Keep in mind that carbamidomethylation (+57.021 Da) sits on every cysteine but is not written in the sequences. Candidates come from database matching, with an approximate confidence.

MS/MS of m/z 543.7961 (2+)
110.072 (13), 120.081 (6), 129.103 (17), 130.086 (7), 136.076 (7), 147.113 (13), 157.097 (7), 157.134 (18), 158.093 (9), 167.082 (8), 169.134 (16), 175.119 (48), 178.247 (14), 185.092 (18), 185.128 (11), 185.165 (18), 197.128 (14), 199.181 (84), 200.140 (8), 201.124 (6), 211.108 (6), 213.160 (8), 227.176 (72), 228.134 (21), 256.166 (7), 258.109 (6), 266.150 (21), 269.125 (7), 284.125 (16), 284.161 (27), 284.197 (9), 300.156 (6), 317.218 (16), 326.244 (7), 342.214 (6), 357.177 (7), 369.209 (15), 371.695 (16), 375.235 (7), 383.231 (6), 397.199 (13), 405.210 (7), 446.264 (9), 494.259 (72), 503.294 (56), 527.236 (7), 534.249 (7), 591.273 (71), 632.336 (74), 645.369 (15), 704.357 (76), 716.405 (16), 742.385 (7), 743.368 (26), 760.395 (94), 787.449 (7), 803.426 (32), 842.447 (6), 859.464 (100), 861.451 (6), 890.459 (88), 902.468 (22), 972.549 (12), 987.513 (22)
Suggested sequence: VPSVIGETER
Reliability: 99%
Modifications: none | Molecular formula: C46H79N13O17 | Intensity explained: 36% | Bonds covered: 8 of 9 | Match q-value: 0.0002
Matched peaks: 158.093 = y1-NH3; 169.134 = a2; 175.119 = y1; 197.128 = b2; 256.166 = a3; 266.150 = b3-H2O; 284.161 = b3; 300.156 = internal IGE; 383.231 = b4; 405.210 = y3; 494.259 = y9 2+; 534.249 = y4; 591.273 = y5; 704.357 = y6; 803.426 = y7; 890.459 = y8; 987.513 = y9
Likely interfering peptide: LLVQEGATVR/2 at m/z 543.32, with 227.176 = b2; 326.244 = b3; 375.235 = y3; 503.294 = y5; 632.336 = y6; 760.395 = y7; 859.464 = y8; 972.549 = y9

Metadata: organism=Moorella thermoacetica ATCC 39073. Conditions of this sample: strain: ATCC 39073. The proteins were cleaved with trypsin. Which instrument and fragmentation? Orbitrap Fusion Lumos and HCD.